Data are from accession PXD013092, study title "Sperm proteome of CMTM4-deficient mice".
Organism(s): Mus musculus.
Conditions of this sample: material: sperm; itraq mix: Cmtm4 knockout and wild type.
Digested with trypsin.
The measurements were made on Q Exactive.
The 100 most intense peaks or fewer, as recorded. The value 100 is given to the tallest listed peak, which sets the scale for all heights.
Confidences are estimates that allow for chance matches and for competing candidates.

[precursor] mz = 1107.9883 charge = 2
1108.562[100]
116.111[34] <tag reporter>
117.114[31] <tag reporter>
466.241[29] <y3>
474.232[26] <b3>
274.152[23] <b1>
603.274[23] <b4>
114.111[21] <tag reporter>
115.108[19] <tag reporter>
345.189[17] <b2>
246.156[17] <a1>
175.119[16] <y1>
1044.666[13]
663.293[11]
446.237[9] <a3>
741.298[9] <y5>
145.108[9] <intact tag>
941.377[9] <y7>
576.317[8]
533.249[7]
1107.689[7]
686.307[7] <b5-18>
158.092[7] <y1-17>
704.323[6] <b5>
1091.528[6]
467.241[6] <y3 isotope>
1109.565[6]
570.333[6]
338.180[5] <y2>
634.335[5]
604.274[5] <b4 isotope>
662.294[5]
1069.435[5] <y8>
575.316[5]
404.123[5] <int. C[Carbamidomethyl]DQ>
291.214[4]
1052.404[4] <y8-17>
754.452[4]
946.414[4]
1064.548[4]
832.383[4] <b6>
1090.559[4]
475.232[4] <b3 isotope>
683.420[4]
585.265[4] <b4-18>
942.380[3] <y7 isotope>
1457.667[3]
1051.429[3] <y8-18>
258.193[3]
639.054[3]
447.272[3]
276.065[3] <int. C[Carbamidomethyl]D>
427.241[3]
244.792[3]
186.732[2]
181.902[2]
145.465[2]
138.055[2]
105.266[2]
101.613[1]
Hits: {"[iTRAQ4plex]-EAEETQNSLQAEC[Carbamidomethyl]DQYR": "99%"}
PTMs: an iTRAQ 4-plex tag on the N-terminus and carbamidomethylation on C13
Elemental formula: C86[13C]3H139N26[15N]O37S
Error: +0.2 ppm
Explained intensity: 61%
Bond coverage: 12 of 16
Residues the ladder does not order: N7-L9, A11-E12, C13-D14